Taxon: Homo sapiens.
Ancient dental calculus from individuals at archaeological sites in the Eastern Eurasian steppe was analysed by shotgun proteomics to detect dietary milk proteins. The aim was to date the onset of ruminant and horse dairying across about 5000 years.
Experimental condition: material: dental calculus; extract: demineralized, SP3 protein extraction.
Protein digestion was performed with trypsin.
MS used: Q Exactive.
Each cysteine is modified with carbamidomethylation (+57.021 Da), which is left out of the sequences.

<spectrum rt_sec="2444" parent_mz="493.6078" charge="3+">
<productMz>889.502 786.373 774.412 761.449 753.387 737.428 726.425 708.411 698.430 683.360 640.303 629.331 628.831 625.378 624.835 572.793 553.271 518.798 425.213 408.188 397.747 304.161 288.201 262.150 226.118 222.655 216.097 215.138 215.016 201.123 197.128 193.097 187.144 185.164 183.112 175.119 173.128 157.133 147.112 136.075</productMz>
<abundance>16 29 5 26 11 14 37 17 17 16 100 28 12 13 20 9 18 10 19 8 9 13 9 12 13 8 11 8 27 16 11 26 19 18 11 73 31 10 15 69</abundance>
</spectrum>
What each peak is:
Y immonium 136.08
internal-LS-CO 173.13
y1 175.12
internal-LS-H2O 183.11
internal-TL-CO 187.14
internal-TL-H2O 197.13
internal-LS 201.12
internal-TL 215.14
internal-NT 216.10
y2 262.15
y3-NH3 408.19
y3 425.21
b9-H2O 2+ 518.80
y4 553.27
b5 625.38
y5 640.30
y11 2+ 683.36
a6 698.43
b6-H2O 708.41
b6 726.43
y6 753.39
Proposed sequence: LQRLNTLSQYSR
Confidence: almost certain
Mass error: +1.0 ppm
Matched intensity: 63%
Source protein: Ameloblastin (AMBN, Q9NP70)
Protein positions: 53-64
Taxon: Homo sapiens
Peptide ends: one end was not made by the enzyme